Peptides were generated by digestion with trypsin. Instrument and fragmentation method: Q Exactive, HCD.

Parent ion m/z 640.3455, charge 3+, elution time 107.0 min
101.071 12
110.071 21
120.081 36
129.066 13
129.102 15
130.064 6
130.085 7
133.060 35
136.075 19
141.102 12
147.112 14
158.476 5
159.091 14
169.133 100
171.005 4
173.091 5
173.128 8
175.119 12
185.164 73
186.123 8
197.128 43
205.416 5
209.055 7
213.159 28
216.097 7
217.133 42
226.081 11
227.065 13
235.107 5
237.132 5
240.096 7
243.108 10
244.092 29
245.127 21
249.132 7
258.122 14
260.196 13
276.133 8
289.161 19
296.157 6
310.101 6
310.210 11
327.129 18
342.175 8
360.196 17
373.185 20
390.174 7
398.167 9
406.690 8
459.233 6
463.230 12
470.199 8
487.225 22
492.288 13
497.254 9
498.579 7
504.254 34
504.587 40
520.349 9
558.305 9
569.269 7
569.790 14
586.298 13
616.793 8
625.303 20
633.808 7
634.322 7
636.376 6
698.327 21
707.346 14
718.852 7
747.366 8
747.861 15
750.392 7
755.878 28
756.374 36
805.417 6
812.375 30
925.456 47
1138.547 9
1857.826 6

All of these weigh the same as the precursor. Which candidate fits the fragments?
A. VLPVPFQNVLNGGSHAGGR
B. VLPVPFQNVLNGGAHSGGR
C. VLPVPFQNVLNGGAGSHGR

A

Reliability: confident, 99%
Peak labels: 101.071 = imm Q; 110.071 = imm H; 120.081 = imm F; 175.119 = y1+; 185.164 = a2+; 213.159 = b2+; 249.132 = y5++; 289.161 = y3+; 310.210 = b3+; 342.175 = internal-QNV; 360.196 = y4+; 373.185 = internal-PFQ; 390.174 = internal-FQN; 406.690 = y9++; 463.230 = y10++; 487.225 = internal-PFQN; 497.254 = y5+; 504.254 = y11-NH3++; 569.790 = y12++; 586.298 = internal-PFQNV; 625.303 = y13-NH3++; 633.808 = y13++; 698.327 = y8+; 707.346 = y14++; 747.366 = y15-NH3++; 755.878 = y15++; 756.374 = y15++ M+1; 805.417 = y16++; 812.375 = y9+; 925.456 = y10+